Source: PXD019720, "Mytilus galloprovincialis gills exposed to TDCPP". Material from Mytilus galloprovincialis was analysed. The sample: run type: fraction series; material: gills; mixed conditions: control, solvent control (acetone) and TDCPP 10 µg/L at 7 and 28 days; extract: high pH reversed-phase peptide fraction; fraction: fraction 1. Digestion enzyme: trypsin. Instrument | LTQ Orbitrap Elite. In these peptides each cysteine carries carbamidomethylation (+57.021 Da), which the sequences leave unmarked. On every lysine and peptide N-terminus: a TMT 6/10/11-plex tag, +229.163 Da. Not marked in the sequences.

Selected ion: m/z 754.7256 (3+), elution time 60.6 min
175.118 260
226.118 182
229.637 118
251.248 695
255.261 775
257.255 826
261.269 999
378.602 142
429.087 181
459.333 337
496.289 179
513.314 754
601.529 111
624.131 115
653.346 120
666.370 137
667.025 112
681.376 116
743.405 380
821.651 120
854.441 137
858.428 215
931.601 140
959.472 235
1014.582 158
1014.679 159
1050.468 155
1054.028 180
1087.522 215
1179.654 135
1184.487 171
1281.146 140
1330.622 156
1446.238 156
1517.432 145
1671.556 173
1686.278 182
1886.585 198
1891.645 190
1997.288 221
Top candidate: EKSENEQTDTEPQLR (99%)
Formula: C88[13C]8H158N24[15N]2O36; Calculated mass: 2261.1541 Da; Matched intensity: 24%; Cleavages seen: 7 of 14; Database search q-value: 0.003; Source protein: Uncharacterized protein (MGAL_10B078629, A0A8B6C8J7); Residues: 272-286; Species: Mytilus galloprovincialis; Measured neutral mass: 2261.155 Da; Residues the ladder does not order: E1-E4, N5-E6, T10-E11, P12-L14
Annotated peaks: 175.118 [y1], 513.314 [y4], 743.405 [y6], 858.428 [y7], 959.472 [y8], 1087.522 [y9], 1330.622 [y11], 496.289 [y4-NH3]